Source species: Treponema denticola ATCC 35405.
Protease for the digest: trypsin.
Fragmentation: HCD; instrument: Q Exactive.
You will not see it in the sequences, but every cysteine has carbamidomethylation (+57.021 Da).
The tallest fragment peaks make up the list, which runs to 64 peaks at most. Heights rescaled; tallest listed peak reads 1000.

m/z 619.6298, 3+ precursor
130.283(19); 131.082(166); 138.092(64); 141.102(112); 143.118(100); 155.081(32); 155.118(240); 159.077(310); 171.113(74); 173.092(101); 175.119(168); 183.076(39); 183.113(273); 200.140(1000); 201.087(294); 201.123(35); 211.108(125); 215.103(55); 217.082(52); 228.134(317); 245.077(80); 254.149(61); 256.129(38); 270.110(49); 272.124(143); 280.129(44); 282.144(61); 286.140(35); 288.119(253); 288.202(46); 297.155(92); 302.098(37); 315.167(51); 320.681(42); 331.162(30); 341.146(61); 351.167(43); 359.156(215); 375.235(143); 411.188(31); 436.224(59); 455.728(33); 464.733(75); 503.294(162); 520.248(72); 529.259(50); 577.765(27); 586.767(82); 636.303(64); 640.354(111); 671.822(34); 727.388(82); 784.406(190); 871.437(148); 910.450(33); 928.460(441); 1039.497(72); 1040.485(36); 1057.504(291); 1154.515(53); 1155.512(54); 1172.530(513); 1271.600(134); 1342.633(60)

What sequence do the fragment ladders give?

Charge 3+ and m/z 619.6298 put the neutral mass of the precursor at 1855.868 Da.

y series | from C-terminus | start H2O + H+ (19.018):
y1 175.119: +156.101 = R
y2 288.202: +113.083 = L/I
y3 375.235: +87.033 = S
y4 503.294: +128.059 = Q
y5 640.354: +137.060 = H
y6 727.388: +87.034 = S
y7 784.406: +57.018 = G
y8 871.437: +87.031 = S
y9 928.460: +57.023 = G
y10 1057.504: +129.044 = E
y11 1172.530: +115.026 = D
y12 1271.600: +99.070 = V
y13 1342.633: +71.033 = A
Beyond the last y ion, up to the whole peptide (MH+): 514.24 = an unresolved gap

The b ladder begins at 1.007 (a proton) and is read from the N-terminus:
b2 228.134: +227.127 = tentatively A + R, or L/I + N, or Q + V, order unknown
b3 315.167: +87.033 = S

Across the two ladders, b 315.167 to the complement of y 1342.633: 200.08 = tentatively A + E, order unknown

Reading, N- to C-terminus: {227.127}S{200.08}AVDEGSGSHQSLR (unresolved stretches are given as masses). L stands for leucine or isoleucine, which have the same mass.

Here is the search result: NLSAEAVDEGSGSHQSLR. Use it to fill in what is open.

- NL: calculated 227.127, observed 227.127
- AE: calculated 200.080, observed 200.08
The whole peptide comes to 1855.866 Da, against 1855.868 measured.

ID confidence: 0.99
Assignments: int. SA-CO 131.08; int. AV-CO 143.12; int. SA 159.08; int. AV 171.11; int. AE-CO 173.09; y1 175.12; int. AE-H2O 183.08; int. LS-H2O 183.11; a2 200.14; int. AE 201.09; int. LS 201.12; b2-NH3 211.11; int. VD 215.10; int. DE-CO 217.08; b2 228.13; int. DE 245.08; int. SAE-H2O 270.11; int. AEA 272.12; int. AVD 286.14; int. SAE 288.12; y2 288.20; b3-H2O 297.16; int. DEG 302.10; b3 315.17; y5 2+ 320.68; int. SAEA 359.16; y3 375.24; y8 2+ 436.22; y9-H2O 2+ 455.73; y9 2+ 464.73; y4 503.29; y10-H2O 2+ 520.25; y10 2+ 529.26; y11-H2O 2+ 577.77; y11 2+ 586.77; y12 2+ 636.30; y5 640.35; y13 2+ 671.82; y6 727.39; y7 784.41; y8 871.44; y9-H2O 910.45; y9 928.46; y10-H2O 1039.50; y10-NH3 1040.49; y10 1057.50; y11-H2O 1154.52; y11-NH3 1155.51; y11 1172.53; y12 1271.60; y13 1342.63